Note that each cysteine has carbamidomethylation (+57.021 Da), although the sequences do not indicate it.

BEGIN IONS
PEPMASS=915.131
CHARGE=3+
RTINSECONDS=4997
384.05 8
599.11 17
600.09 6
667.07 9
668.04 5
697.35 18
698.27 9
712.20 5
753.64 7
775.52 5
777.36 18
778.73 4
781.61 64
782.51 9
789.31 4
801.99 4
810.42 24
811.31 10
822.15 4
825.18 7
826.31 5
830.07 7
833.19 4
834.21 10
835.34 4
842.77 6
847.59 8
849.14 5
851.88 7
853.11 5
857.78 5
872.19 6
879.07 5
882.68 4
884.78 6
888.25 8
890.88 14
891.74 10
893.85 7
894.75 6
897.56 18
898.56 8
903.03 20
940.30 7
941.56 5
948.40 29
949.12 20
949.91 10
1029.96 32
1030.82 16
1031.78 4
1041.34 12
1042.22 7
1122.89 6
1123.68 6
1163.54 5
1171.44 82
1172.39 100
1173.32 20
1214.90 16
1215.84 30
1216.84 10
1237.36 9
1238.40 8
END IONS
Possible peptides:
1) EGQSPWYDNLCRPVTDLIPLIEK, 99%
Mods: only the fixed ones
Elemental formula: C123H191N31O38S
Calculated monoisotopic mass: 2742.3687 Da
Intensity explained: 33%
Observed mass: 2742.371 Da
Stretches of unproven order: E1-S4, P5-W6, R12-V14, T15-K23
Peak assignments: 697.35 [y12++]; 777.36 [y13++]; 834.21 [y14++]; 890.88 [y15++]; 948.40 [y16++]; 1029.96 [y17++]; 1171.44 [y19++]; 781.61 [y19+++]; 851.88 [b14++]; 384.05 [b4-H2O+]

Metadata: Enzyme used for proteolysis: trypsin. Fragment ions were generated by CID. Fragment m/z values are accurate only to about 0.5.